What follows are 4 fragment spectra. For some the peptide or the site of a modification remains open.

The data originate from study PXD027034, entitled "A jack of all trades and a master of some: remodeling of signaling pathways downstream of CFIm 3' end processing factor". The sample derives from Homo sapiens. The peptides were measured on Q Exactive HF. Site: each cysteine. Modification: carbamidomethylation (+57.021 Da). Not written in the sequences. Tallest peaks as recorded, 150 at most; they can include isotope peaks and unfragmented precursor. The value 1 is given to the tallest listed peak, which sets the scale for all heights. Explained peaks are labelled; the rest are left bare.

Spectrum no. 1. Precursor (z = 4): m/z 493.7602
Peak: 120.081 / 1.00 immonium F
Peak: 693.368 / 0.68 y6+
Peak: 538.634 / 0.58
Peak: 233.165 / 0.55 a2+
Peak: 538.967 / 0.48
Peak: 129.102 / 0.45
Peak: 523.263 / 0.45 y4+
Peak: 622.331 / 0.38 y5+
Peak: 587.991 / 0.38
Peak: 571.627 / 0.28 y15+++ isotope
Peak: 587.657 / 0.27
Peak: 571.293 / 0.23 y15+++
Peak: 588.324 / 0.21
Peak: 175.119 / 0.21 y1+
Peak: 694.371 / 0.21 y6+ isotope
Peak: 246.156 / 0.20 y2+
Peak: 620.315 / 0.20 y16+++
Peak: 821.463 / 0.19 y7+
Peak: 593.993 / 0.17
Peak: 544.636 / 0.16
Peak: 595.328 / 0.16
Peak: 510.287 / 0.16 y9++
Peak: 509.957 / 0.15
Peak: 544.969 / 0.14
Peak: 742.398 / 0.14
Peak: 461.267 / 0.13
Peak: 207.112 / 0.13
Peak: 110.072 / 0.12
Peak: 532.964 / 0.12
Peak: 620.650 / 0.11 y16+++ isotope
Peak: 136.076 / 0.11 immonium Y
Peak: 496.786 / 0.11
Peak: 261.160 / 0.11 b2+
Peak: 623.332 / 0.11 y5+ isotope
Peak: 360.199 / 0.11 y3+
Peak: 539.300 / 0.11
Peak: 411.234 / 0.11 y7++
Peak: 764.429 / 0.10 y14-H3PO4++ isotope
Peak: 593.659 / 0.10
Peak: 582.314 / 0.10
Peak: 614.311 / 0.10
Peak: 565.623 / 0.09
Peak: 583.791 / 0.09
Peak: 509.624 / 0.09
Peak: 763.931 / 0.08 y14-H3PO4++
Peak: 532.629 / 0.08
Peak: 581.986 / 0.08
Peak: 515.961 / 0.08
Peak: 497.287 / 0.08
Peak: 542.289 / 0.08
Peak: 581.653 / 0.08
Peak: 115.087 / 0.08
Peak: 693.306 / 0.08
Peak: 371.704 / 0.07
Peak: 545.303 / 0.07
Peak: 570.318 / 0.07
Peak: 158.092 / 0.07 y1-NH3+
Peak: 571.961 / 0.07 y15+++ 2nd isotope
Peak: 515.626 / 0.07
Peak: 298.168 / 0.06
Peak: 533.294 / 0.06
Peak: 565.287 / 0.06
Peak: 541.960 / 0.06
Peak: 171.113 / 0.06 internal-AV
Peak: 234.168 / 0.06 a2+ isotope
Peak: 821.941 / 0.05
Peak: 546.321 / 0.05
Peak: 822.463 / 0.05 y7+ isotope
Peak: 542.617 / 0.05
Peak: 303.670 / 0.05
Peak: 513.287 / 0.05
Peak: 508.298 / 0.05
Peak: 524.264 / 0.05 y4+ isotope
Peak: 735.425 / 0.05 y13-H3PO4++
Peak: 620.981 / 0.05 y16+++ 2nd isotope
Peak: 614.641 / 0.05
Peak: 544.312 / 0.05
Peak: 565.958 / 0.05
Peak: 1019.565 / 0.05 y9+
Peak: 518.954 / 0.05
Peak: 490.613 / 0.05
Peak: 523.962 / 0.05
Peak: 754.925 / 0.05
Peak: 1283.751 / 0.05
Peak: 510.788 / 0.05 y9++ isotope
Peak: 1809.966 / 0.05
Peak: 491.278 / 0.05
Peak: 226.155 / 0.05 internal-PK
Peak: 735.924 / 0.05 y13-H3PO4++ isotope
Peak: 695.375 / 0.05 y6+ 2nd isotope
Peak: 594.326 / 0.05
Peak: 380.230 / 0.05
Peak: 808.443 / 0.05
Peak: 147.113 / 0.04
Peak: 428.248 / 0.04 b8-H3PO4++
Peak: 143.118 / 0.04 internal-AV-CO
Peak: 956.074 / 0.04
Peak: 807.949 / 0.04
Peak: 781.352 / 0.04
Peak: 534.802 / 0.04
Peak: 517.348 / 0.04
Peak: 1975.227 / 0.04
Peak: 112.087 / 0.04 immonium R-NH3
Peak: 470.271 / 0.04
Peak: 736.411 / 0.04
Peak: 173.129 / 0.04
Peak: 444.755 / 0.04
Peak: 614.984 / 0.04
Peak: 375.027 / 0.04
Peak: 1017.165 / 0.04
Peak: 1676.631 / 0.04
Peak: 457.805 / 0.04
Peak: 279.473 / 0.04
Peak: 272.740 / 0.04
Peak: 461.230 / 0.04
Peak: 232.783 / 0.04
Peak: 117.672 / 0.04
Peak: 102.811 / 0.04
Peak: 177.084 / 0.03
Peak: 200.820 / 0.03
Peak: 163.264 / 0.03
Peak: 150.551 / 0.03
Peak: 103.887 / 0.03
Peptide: IFSGPKRS(+79.97)PTKAVYNAR
ID confidence: probable
Matched intensity: 45% | Taxon: Homo sapiens | Precursor neutral mass: 1971.012 Da

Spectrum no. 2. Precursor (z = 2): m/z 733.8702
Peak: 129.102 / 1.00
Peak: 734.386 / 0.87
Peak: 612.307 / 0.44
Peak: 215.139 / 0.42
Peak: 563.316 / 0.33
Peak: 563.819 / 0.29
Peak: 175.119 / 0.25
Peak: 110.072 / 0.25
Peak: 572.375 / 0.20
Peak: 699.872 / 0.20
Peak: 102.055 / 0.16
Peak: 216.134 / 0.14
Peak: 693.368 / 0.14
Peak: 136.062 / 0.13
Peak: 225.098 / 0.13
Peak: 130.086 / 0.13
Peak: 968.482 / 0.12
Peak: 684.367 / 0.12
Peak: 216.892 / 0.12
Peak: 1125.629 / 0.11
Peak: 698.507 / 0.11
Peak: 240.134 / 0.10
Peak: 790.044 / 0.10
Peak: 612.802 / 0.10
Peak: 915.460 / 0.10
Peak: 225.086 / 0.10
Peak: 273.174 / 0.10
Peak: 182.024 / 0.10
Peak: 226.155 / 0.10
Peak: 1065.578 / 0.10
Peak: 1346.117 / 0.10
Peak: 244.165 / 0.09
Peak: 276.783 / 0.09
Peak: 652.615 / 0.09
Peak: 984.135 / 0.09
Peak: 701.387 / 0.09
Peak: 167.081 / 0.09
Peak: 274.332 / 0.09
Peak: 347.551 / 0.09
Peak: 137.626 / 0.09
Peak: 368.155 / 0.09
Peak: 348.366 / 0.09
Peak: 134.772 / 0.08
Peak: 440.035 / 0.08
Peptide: unidentified
Precursor neutral mass: 1465.726 Da

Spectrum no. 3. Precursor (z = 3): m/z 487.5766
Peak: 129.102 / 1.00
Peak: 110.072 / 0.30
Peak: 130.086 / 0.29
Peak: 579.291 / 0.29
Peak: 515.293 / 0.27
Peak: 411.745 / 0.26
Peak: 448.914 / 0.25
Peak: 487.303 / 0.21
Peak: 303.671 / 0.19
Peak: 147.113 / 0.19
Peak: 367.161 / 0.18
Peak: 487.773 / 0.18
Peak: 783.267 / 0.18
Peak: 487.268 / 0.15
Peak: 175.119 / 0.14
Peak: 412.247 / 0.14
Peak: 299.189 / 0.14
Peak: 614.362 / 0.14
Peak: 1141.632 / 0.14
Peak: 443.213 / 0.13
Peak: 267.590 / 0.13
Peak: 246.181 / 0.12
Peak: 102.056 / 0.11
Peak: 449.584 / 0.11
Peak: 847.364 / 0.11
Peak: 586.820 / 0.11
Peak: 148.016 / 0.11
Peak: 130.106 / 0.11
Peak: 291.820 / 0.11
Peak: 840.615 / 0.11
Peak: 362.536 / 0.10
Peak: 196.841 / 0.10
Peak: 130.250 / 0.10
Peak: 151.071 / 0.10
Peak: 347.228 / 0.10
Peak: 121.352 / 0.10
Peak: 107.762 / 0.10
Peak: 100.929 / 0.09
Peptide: no confident match
Precursor neutral mass: 1459.708 Da

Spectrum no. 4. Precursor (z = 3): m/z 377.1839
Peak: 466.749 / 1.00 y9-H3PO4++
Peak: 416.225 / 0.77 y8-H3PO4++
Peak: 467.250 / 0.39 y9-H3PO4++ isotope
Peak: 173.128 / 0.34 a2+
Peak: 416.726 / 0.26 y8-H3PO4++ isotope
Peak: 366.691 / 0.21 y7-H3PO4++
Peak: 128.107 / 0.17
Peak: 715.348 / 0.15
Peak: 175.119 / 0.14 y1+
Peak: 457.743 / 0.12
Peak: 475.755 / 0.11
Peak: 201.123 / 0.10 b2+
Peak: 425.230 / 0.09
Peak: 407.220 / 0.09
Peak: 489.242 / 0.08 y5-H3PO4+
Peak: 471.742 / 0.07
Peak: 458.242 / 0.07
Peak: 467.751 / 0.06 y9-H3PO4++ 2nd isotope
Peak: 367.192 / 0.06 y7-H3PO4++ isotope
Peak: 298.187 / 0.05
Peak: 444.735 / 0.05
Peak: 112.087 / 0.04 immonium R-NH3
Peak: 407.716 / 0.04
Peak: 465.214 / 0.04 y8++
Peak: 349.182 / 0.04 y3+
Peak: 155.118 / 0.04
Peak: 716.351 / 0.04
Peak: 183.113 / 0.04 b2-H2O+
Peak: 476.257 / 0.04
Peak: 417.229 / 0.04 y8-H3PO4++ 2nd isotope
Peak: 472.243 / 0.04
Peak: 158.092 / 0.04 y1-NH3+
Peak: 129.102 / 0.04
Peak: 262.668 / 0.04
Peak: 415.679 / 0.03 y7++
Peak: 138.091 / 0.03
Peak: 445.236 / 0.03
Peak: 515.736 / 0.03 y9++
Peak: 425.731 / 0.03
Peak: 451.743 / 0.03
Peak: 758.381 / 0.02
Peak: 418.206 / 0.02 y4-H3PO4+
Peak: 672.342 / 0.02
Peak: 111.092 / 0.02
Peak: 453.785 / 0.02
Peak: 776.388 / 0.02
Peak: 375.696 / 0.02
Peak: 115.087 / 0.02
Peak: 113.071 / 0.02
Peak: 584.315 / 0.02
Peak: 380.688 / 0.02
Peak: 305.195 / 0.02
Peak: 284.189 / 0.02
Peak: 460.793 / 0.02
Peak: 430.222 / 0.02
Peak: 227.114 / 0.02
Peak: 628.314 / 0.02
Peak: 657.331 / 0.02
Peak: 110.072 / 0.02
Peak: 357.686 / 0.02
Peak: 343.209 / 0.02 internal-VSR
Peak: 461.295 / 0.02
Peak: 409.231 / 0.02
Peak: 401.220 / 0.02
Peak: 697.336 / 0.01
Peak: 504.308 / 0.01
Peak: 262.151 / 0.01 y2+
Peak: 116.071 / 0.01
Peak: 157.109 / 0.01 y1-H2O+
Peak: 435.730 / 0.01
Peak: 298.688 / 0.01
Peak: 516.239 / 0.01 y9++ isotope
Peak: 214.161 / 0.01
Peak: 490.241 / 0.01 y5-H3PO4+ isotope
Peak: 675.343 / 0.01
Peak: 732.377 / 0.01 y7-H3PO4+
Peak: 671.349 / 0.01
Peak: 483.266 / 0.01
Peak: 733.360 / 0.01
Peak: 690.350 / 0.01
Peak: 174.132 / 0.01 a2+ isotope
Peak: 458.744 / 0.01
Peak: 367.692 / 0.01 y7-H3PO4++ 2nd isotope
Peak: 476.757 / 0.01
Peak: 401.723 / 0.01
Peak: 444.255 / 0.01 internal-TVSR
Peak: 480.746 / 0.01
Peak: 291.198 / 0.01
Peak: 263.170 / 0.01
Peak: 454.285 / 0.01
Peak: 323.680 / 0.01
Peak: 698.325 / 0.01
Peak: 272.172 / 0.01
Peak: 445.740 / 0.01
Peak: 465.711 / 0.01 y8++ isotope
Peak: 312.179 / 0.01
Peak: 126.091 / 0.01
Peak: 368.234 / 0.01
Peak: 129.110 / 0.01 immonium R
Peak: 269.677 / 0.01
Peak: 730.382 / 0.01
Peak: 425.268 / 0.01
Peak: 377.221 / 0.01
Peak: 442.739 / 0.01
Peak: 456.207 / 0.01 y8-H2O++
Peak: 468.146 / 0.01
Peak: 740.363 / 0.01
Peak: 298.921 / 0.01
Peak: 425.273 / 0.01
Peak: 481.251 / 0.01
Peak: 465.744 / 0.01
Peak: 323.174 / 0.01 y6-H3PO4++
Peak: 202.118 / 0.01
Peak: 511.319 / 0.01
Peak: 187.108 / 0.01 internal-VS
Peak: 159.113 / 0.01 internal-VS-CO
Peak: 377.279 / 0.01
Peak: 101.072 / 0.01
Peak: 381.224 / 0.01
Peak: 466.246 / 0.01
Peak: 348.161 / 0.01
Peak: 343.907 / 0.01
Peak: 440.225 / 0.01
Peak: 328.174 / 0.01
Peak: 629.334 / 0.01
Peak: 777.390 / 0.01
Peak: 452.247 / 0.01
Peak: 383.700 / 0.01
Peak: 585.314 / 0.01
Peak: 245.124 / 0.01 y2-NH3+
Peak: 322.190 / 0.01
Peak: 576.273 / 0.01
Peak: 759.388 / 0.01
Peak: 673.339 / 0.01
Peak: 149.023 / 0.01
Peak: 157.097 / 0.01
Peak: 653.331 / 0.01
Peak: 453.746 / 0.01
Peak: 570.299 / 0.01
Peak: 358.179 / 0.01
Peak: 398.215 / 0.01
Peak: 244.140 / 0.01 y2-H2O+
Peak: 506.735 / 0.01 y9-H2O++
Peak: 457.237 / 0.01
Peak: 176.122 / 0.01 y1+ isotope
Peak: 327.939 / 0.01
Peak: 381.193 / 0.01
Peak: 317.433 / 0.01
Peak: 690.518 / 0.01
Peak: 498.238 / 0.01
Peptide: VTVSRAS(+79.97)SSR
ID confidence: likely
Also possible: VTVS(+79.97)RASSSR - unlikely
Same sequence; the site is what is uncertain.
Taxon: Homo sapiens | Precursor neutral mass: 1128.530 Da